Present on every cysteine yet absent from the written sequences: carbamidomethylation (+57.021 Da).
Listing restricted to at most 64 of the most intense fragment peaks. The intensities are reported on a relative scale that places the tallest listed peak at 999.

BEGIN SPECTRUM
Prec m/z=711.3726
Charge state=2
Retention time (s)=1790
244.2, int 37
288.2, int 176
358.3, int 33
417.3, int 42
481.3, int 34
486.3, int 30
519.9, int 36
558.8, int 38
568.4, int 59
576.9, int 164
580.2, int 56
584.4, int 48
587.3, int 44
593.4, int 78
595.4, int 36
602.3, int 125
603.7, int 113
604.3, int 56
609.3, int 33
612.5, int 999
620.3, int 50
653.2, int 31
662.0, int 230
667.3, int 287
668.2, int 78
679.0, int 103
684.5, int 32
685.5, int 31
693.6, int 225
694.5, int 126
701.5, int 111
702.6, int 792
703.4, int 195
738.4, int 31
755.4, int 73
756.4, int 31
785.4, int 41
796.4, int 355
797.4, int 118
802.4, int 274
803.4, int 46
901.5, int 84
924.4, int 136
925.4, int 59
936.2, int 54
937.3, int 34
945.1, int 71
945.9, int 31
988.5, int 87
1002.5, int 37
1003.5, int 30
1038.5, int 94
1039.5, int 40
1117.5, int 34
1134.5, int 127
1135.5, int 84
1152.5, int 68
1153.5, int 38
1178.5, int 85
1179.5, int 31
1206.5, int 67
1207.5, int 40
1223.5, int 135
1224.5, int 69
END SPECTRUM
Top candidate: VVANNKESYELR
Estimated probability: 0.99
Other contenders: none in contention
Modifications: none
Molecular formula: C61H100N18O21
Intensity explained: 64%
Bond coverage: 10 of 11
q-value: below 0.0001
Observed mass: 1420.731 Da
Peak annotations: 288.2 = y(2) | 417.3 = y(3) | 481.3 = b(5)-NH3 | 519.9 = y(8)++ | 576.9 = y(9)++ | 580.2 = y(4) | 609.3 = b(6)-NH3 | 612.5 = y(10)++ | 662.0 = y(11)++ | 667.3 = y(5) | 668.2 = y(5) isotope | 702.6 = parent-H2O++ | 738.4 = b(7)-NH3 | 755.4 = b(7) | 756.4 = b(7) isotope | 796.4 = y(6) | 797.4 = y(6) isotope | 924.4 = y(7) | 925.4 = y(7) isotope | 988.5 = b(9)-NH3 | 1038.5 = y(8) | 1039.5 = y(8) isotope | 1117.5 = b(10)-NH3 | 1134.5 = b(10) | 1152.5 = y(9) | 1153.5 = y(9) isotope | 1206.5 = y(10)-NH3 | 1207.5 = y(10)-NH3 isotope | 1223.5 = y(10) | 1224.5 = y(10) isotope

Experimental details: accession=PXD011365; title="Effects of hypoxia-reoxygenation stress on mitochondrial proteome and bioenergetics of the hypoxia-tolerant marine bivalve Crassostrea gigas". Species: Magallana gigas. Conditions of this sample: material: gill mitochondria; extract: phosphoprotein-enriched mitochondrial proteins. The enzyme used for digestion was trypsin. MS/MS fragmentation: CID. Fragment m/z values are accurate only to about 0.5.